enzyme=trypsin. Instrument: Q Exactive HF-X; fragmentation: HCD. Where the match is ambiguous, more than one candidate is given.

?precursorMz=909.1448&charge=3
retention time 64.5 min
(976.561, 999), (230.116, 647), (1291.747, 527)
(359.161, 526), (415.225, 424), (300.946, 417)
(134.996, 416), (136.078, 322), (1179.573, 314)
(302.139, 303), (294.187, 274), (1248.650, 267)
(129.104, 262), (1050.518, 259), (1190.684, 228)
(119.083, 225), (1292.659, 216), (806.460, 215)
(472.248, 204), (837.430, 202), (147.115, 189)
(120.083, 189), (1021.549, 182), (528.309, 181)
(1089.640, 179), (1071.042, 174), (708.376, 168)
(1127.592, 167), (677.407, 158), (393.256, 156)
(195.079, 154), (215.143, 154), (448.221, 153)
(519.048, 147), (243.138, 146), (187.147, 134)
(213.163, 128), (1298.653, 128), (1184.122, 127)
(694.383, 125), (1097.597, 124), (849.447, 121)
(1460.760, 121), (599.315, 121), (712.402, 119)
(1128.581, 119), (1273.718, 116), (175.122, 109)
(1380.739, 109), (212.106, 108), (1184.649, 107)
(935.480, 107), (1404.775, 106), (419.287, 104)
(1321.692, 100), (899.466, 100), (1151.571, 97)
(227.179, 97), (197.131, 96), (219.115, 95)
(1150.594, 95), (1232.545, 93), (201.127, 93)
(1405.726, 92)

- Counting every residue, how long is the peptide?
  Number of residues: 23.

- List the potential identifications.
  - TQEILSELDKYLLEDEEGNIVFK: firm

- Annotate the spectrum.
  120.083  Imm-F
129.104  y1-H2O
136.078  Imm-Y
147.115  y1
197.131  y3(2+)
212.106  b2-H2O
230.116  b2
294.187  y2
359.161  b3
393.256  y3
472.248  b4
677.407  y6
708.376  b12-H2O(2+)
806.460  y7
935.480  y8
1050.518  y9
1071.042  y18(2+)
1127.592  y19(2+)
1179.573  y10
1184.122  y20(2+)
1248.650  y21(2+)
1292.659  y11
1405.726  y12
Likely interfering peptide: SDVLITTIPSFNLLSAK (2+), giving b3 302.139, b4 415.225, b5 528.309, y9 976.561, y10 1089.640, y12 1291.747